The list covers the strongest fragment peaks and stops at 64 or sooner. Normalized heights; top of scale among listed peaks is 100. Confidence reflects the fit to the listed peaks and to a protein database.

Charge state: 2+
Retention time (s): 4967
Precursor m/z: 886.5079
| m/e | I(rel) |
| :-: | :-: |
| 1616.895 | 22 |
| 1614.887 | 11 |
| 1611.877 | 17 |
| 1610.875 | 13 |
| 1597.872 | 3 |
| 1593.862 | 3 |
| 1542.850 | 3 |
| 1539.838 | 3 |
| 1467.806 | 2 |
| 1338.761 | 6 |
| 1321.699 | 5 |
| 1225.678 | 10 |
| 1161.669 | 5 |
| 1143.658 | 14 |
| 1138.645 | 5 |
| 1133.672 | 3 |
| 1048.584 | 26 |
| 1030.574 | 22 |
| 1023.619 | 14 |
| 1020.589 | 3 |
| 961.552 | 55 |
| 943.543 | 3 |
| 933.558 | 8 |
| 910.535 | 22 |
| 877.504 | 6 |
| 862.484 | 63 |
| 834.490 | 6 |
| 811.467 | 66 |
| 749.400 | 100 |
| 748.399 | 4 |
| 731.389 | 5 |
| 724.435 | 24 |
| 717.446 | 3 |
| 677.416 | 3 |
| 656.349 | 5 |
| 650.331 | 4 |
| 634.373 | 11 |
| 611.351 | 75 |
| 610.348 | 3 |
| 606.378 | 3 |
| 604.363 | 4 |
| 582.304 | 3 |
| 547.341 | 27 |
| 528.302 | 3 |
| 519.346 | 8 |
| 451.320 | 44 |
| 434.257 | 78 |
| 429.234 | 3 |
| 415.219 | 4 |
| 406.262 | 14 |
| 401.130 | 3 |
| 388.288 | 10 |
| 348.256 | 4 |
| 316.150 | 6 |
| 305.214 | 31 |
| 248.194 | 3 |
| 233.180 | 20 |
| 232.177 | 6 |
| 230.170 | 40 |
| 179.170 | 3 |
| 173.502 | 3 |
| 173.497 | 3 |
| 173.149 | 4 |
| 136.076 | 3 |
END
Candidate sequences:
1. [TMTpro]-ELSDLVSIC[Carbamidomethyl]K[TMTpro]: near certain
PTMs: a TMTpro tag on the N-terminus, carbamidomethylation on C9 and a TMTpro tag on K10
Elemental formula: C65[13C]14H136N14[15N]4O24S
Calculated monoisotopic mass: 1771.0047 Da
Intensity explained: 79%
Backbone bonds with an ion: 9 of 9
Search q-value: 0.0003
Taxon: Rattus norvegicus
Order not shown by the fragments: none
What each peak is:
305.214	intact tag
316.150	internal LSD
406.262	a(1)
415.219	internal SDLV
429.234	internal LSDL
434.257	b(1)
451.320	y(1)
519.346	a(2)
547.341	b(2)
606.378	a(3)
611.351	y(2)
634.373	b(3)
724.435	y(3)
731.389	b(4)-H2O
749.400	b(4)
811.467	y(4)
834.490	a(5)
862.484	b(5)
877.504	p-H2O^2+
910.535	y(5)
933.558	a(6)
943.543	b(6)-H2O
961.552	b(6)
1020.589	a(7)
1023.619	y(6)
1030.574	b(7)-H2O
1048.584	b(7)
1133.672	a(8)
1138.645	y(7)
1143.658	b(8)-H2O
1161.669	b(8)
1225.678	y(8)
1321.699	b(9)
1338.761	y(9)

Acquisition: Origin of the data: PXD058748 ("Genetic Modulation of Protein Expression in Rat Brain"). Source organism: Rattus norvegicus. Conditions of this sample: material: whole brain. Digested with trypsin. Instrument and fragmentation method: Orbitrap Fusion, HCD.